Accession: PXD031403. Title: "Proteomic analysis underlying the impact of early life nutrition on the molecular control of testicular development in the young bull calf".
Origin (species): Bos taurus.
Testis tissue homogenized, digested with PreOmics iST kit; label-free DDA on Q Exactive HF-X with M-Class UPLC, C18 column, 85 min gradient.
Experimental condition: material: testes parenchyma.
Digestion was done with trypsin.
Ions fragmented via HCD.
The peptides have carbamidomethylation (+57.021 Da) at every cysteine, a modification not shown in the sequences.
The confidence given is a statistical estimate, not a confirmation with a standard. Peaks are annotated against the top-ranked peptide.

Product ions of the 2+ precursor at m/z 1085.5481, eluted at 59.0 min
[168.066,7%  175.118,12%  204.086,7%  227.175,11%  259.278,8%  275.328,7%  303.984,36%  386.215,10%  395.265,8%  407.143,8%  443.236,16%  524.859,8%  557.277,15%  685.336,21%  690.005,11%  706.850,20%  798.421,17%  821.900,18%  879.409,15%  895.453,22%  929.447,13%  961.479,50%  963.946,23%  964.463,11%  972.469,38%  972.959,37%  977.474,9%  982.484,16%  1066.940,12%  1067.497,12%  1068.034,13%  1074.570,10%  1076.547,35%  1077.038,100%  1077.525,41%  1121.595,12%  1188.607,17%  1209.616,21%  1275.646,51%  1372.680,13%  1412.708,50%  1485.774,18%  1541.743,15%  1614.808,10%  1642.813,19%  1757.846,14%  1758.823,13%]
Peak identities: 175.12 (y_1), 386.22 (y_3), 443.24 (y_4), 557.28 (y_5), 685.34 (y_6), 798.42 (y_7), 961.48 (y_8), 1074.57 (y_9), 1188.61 (y_10), 1275.65 (y_11), 1412.71 (y_12), 706.85 (y_12²⁺), 1541.74 (y_13), 1642.81 (y_14), 821.90 (y_14²⁺), 1757.85 (y_15), 879.41 (y_15²⁺), 972.47 (y_17²⁺), 227.18 (b_2), 895.45 (b_8), 982.48 (b_9), 1209.62 (b_11), 1372.68 (b_12), 1485.77 (b_13), 963.95 (y_17-NH3²⁺), 395.27 (b_4-H2O), 964.46 (b_9-H2O), 1076.55 (precursor-H2O²⁺), 1077.04 (precursor-NH3²⁺)
Candidates, best first: {"LISVDTEHSNIYLQNGPNR": "99%"}
Chemical formula: C93H148N28O32
Error: +0.1 ppm
Intensity explained: 72%
Bond coverage: 15 of 18
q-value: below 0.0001
From protein: ferroxidase (CP, A0A3Q1NJB1)
Position in protein: 44-62
Taxon: Bos taurus